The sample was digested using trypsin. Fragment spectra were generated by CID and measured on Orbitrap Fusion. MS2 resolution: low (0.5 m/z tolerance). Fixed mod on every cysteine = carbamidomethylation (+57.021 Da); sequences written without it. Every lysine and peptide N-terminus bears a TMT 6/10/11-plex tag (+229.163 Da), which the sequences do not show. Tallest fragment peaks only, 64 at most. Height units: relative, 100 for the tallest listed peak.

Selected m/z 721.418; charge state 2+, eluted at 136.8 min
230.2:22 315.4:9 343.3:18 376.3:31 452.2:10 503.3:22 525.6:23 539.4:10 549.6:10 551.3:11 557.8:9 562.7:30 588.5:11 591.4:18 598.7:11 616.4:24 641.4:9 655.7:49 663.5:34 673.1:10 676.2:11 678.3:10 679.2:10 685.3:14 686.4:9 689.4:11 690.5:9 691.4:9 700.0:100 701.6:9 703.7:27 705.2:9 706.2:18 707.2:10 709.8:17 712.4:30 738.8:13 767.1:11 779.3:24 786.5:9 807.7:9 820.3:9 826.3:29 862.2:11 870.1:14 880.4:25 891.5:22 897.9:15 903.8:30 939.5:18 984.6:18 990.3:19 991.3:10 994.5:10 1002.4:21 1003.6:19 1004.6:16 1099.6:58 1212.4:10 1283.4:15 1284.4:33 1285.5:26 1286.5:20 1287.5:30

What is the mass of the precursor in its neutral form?
1440.821 Da, where the mass equals 2 times (m/z − 1.00728).

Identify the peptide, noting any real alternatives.
ICLYTWK
Est. probability: 0.99

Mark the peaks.
mz,ion
376.3,y1
663.5,y3
826.3,y4
939.5,y5
1099.6,y6
343.3,b1
503.3,b2
616.4,b3
779.3,b4
880.4,b5
315.4,a1
588.5,a3
712.4,precursor-H2O++

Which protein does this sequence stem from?
Elongator complex protein 2 (ELP2, Q6IA86), residues 749 to 755.